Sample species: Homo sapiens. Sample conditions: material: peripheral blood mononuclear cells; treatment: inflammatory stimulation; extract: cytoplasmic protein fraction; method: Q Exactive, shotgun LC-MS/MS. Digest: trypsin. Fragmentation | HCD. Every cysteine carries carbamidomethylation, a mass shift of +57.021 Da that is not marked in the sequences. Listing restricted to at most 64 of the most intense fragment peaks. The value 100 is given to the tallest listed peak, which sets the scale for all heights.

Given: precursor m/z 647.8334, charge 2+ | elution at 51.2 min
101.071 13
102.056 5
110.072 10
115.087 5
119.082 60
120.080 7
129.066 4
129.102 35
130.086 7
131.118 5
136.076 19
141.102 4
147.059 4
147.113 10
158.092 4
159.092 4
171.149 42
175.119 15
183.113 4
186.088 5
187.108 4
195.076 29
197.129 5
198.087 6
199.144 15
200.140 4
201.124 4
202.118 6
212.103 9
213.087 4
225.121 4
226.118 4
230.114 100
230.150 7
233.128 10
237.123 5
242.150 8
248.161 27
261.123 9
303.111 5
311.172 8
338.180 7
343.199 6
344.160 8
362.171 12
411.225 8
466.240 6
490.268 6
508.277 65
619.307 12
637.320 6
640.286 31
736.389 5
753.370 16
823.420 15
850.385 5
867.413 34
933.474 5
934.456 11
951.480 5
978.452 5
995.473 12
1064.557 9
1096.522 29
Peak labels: 147.113 [y1 +K] | 248.161 [y2 +T] | 411.225 [y3 +Y] | 508.277 [y4 +P] | 637.320 [y5 +E] | 736.389 [y6 +V] | 823.420 [y7 +S] | 951.480 [y8 +Q] | 1064.557 [y9 +I] | 230.114 [b2 +TQ] | 343.199 [b3 +I] | 129.102 [y1-H2O] | 130.086 [y1-NH3] | 230.150 [y2-H2O] | 490.268 [y4-H2O] | 619.307 [y5-H2O] | 933.474 [y8-H2O] | 934.456 [y8-NH3] | 212.103 [b2-H2O] | 213.087 [b2-NH3] | 202.118 [a2] | 187.108 [internal SV] | 233.128 [internal PY-CO] | 242.150 [internal QI] | 261.123 [internal PY] | 344.160 [internal PYT-H2O] | 362.171 [internal PYT] | 101.071 [imm(Q)] | 102.056 [imm(E)] | 136.076 [imm(Y)]
Assignment: TQIQSVEPYTK with an M+1 precursor
Reliability: good
Bonds covered: 9 of 10
Neutral mass: 1293.652 Da (M+1 peak)
Stretches of unproven order: T1-Q2